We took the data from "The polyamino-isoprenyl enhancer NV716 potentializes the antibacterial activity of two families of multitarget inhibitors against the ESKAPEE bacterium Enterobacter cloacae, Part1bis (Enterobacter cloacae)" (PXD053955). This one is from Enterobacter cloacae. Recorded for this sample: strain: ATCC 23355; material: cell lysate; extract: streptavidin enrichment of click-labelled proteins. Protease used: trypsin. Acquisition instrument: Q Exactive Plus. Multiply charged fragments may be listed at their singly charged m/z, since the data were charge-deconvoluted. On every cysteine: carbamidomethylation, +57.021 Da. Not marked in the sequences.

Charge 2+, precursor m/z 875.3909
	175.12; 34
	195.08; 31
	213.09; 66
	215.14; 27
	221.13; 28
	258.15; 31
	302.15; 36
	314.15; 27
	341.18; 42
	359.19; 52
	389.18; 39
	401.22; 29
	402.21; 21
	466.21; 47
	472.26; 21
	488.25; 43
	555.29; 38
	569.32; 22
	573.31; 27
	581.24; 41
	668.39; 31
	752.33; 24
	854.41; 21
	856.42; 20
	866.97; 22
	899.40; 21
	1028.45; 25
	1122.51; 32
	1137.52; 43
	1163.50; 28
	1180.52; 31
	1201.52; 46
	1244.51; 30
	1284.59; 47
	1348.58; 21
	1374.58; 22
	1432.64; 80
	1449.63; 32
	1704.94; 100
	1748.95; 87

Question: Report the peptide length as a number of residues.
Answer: Residue count: 15.

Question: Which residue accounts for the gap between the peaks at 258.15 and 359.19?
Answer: The observed gap, 101.04, agrees with the residue mass of threonine (T), 101.05.

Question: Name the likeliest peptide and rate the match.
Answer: SGITFSEEFK[+43.0058]DSGM[+15.9949]R, highly likely, 90%

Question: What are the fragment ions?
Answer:
359.19 b4
1284.59 b11
466.21 y4
488.25 b5-H2O
341.18 b4-H2O
581.24 y5
175.12 y1
258.15 b3
1180.52 y10-CH4SO
1244.51 y10
1028.45 y8
752.33 y6
1374.58 y11-NH3
899.40 y7
402.21 y4-CH4SO

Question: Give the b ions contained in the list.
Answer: b3, b4 and b11.

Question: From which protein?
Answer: 3-oxoacyl-[acyl-carrier-protein] synthase 1 (fabB, A0AAW6S014), residues 31 to 45 (not unique: other genes encoding it, 7).